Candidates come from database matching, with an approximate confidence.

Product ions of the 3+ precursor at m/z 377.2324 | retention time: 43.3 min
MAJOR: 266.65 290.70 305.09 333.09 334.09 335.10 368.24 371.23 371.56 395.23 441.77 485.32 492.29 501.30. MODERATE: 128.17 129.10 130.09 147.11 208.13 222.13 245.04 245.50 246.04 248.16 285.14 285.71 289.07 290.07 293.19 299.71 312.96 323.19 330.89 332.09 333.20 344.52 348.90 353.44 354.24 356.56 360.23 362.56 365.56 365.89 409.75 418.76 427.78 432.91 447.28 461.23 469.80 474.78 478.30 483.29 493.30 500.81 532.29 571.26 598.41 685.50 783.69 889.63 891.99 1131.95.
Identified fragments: {"y1 +K": 147.11, "y2 +T": 248.16, "y3 +F": 395.23, "y4 +H": 532.29, "y4²⁺": 266.65, "y5²⁺ +I": 323.19, "b4": 485.32, "b5 +I": 598.41, "b5²⁺": 299.71, "b6²⁺ +H": 368.24, "b7²⁺ +F": 441.77, "b8²⁺ +T": 492.29, "y1-H2O": 129.10, "y1-NH3": 130.09, "b5-H2O²⁺": 290.70, "b8-H2O²⁺": 483.29, "prec-H2O³⁺": 371.23, "prec-NH3³⁺": 371.56, "int HF": 285.14}
Proposed peptide: SRLKIHFTK
Posterior probability: 0.99
Other candidates: none
Molecular formula: C52H88N16O12; Mass error: -1.2 ppm; Explained intensity: 43%; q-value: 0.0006; Source protein: Peroxisomal membrane protein PEX13 (PEX13, Q92968); Protein positions: 169-177

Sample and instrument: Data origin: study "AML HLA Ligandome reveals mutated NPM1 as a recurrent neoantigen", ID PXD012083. The sample originates from Homo sapiens. Recorded for this sample: material: peripheral blood mononuclear cells; clinical group: acute myeloid leukemia; extract: HLA-bound peptides (immunoprecipitation). The workflow contained no protease digestion step. Fragmentation used: CID.